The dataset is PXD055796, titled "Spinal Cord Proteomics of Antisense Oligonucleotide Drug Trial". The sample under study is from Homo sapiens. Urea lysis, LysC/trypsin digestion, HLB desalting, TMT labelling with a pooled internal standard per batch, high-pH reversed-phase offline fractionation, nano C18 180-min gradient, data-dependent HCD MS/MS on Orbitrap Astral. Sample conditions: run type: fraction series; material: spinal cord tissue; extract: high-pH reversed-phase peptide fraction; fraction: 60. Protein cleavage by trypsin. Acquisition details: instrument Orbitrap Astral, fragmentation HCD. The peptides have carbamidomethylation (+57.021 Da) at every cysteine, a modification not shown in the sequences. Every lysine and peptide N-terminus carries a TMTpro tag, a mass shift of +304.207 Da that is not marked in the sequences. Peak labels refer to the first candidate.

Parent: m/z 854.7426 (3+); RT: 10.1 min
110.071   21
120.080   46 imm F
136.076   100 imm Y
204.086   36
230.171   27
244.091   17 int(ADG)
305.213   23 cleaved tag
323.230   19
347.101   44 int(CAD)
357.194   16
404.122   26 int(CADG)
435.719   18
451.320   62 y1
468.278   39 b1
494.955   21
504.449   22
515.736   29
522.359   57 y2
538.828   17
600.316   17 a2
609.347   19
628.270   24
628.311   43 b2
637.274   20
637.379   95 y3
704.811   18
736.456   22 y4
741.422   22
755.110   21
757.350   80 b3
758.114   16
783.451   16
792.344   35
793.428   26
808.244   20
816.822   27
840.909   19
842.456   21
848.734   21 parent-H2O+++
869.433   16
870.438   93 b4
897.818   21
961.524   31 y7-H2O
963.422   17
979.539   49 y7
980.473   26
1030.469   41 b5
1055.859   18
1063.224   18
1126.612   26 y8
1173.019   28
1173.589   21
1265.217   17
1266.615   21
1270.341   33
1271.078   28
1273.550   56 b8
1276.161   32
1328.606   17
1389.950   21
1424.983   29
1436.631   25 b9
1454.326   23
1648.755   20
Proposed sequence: YCELCADGYFGDAVDAK (confidence 99%)
Formula: C100[13C]14H170N22[15N]4O36S2
Error: -0.2 ppm
Share of listed intensity explained: 52%
Backbone bonds with an ion: 12 of 16
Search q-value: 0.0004
Protein: Laminin subunit alpha-2 (LAMA2, P24043)
Position in protein: 897-913
Order not shown by the fragments: A6-G8, G11-A13